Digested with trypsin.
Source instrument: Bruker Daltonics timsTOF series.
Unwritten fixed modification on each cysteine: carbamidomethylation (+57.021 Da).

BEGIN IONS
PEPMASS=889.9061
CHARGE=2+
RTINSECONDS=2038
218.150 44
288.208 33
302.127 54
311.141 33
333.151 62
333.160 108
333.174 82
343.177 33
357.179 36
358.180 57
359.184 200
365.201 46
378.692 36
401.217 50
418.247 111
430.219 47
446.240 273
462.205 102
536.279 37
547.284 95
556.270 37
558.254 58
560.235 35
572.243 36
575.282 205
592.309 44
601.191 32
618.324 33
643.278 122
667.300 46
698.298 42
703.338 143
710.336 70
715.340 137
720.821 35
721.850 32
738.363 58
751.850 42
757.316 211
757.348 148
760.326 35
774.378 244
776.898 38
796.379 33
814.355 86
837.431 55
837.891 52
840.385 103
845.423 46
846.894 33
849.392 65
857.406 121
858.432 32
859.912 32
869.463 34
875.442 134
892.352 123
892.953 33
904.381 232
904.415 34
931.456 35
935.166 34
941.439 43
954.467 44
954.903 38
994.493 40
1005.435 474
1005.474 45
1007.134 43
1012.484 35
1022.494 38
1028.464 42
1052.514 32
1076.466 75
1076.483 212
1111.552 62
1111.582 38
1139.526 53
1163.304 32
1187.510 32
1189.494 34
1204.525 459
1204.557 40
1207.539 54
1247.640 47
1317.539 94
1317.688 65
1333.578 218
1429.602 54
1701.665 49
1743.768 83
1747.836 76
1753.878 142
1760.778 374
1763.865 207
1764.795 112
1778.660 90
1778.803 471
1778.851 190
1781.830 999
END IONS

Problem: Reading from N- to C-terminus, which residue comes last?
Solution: Lysine [K].

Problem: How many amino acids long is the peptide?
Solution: A total of 15 residues.

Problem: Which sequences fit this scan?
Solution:
#1 AFNIEQATFNDYM(ox)AK (99%)

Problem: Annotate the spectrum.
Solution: y2 = 218.150; b3 = 333.160; NIE internal = 357.179; a4 = 418.247; b4 = 446.240; a5 = 547.284; b5-NH3 = 558.254; b5 = 575.282; y5 = 643.278; y11++ = 667.300; b6 = 703.338; y6 = 757.316; b7-NH3 = 757.348; b7 = 774.378; y7-CH4SO = 840.385; b8-H2O = 857.406; b8 = 875.442; y7 = 904.381; y8-CH4SO = 941.439; a9 = 994.493; y8 = 1005.435; b9-NH3 = 1005.474; b9 = 1022.494; y9 = 1076.466; y10-NH3 = 1187.510; y10 = 1204.525; y11 = 1333.578; precursor = 1778.803

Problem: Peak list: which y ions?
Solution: y2, y5, y6, y7, y8, y9, y10 and y11.

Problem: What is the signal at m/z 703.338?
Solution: Ion b6 is the peak at m/z 703.338: the first 6 residues (AFNIEQ), charge 1+.

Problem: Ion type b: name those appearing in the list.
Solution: b3, b4, b5, b6, b7, b8 and b9.

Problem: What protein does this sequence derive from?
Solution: Uronate isomerase (uxaC, Q8XAI7, Escherichia coli), residues 189 to 203.